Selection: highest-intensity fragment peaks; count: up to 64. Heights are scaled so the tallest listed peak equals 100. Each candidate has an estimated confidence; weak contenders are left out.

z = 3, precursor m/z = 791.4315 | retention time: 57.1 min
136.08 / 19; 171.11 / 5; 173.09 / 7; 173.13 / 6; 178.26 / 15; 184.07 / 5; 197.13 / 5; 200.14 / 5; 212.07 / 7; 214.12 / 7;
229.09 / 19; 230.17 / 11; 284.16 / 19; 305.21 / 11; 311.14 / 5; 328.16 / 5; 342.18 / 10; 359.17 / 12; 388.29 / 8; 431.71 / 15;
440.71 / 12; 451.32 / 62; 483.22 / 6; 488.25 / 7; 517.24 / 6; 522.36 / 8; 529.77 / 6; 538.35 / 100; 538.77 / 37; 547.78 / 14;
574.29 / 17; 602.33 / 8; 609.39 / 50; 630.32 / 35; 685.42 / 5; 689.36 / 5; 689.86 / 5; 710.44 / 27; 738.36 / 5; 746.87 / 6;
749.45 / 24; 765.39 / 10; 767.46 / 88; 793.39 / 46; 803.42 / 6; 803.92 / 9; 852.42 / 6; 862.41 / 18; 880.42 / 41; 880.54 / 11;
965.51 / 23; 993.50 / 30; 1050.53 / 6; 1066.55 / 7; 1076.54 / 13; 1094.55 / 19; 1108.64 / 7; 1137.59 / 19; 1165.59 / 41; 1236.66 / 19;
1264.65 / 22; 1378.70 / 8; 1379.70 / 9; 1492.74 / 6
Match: RSDTGLYSITAVNNLGTASK(tmtpro)
How sure: firm, 99%
Molecular formula: C95[13C]7H171N27[15N]2O35; Calculated mass: 2371.2668 Da; Matched intensity: 89%; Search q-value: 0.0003; Observed mass: 2371.273 Da; Residues the ladder does not order: R1-D3, T4-G5
Explained peaks: 451.32: y1 | 538.35: y2 | 609.39: y3 | 710.44: y4 | 767.46: y5 | 880.54: y6 | 1108.64: y8 | 359.17: b3 | 517.24: b5 | 630.32: b6 | 793.39: b7 | 880.42: b8 | 440.71: b8++ | 993.50: b9 | 1094.55: b10 | 547.78: b10++ | 1165.59: b11 | 1264.65: b12 | 1378.70: b13 | 1492.74: b14 | 746.87: b14++ | 803.42: b15++ | 749.45: y5-H2O | 862.41: b8-H2O | 431.71: b8-H2O++ | 488.25: b9-H2O++ | 1076.54: b10-H2O | 538.77: b10-H2O++ | 574.29: b11-H2O++ | 738.36: b14-NH3++ | 602.33: a6 | 765.39: a7 | 852.42: a8 | 965.51: a9 | 1066.55: a10 | 1137.59: a11 | 1236.66: a12 | 171.11: internal GL | 173.09: internal TA | 214.12: internal VN | 229.09: internal NN | 328.16: internal VNN | 342.18: internal NNL | 136.08: imm Y | 305.21: intact tag | 803.92: b15++ isotope | 1379.70: b13 isotope

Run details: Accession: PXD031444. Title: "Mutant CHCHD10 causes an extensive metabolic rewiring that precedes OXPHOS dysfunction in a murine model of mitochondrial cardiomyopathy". Origin (species): Mus musculus. Protease used: trypsin. Instrument and fragmentation method: Orbitrap Fusion Lumos, HCD.